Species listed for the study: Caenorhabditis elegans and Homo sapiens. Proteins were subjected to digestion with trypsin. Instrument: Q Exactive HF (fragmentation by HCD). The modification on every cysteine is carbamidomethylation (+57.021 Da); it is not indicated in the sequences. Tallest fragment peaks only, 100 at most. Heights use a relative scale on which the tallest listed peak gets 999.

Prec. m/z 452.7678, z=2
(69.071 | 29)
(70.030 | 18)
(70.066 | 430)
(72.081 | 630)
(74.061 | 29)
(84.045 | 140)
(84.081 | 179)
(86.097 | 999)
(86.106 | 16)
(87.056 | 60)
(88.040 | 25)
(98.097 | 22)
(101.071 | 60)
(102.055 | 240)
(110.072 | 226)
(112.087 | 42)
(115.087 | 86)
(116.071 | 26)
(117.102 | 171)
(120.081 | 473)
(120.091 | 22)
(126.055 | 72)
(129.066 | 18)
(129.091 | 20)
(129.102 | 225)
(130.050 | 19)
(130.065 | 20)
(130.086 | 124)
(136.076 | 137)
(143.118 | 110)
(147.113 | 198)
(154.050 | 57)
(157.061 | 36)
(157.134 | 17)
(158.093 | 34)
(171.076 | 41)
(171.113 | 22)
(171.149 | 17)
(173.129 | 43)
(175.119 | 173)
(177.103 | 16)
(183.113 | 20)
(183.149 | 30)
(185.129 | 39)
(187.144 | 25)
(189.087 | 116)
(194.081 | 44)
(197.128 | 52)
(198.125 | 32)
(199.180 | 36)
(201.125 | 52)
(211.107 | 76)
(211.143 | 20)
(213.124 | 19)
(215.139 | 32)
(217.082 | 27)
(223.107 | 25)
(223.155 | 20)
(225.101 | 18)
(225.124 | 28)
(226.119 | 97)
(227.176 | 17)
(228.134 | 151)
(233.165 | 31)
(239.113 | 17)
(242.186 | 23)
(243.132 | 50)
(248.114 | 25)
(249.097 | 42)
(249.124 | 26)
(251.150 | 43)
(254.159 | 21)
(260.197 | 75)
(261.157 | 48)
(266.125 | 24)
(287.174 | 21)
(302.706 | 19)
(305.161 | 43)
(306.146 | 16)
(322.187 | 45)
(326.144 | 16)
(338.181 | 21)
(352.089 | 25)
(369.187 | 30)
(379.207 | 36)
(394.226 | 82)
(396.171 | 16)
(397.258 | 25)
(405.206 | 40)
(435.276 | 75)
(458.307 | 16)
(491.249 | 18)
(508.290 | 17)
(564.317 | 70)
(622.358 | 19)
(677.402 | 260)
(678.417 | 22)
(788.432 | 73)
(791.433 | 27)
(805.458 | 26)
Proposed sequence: VQLELFR (confident)
Modified residues: none
Theoretical neutral mass: 903.5178 Da
Explained intensity: 47%
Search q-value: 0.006
Protein match: Small ribosomal subunit protein mS39 (let-630, Q9N584)
Location: 157-163
Species: Caenorhabditis elegans
Residues the ladder does not order: none
Interpreted peaks: 72.081 is immonium V | 84.045 is immonium E-H2O | 86.097 is immonium L/I | 101.071 is immonium Q | 102.055 is immonium E | 112.087 is immonium R-NH3 | 120.081 is immonium F | 158.093 is y1-NH3+ | 175.119 is y1+ | 211.107 is b2-NH3+ | 228.134 is b2+ | 305.161 is y2-NH3+ | 322.187 is y2+ | 394.226 is y6-H2O++ | 435.276 is y3+ | 564.317 is y4+ | 677.402 is y5+ | 788.432 is y6-NH3+ | 805.458 is y6+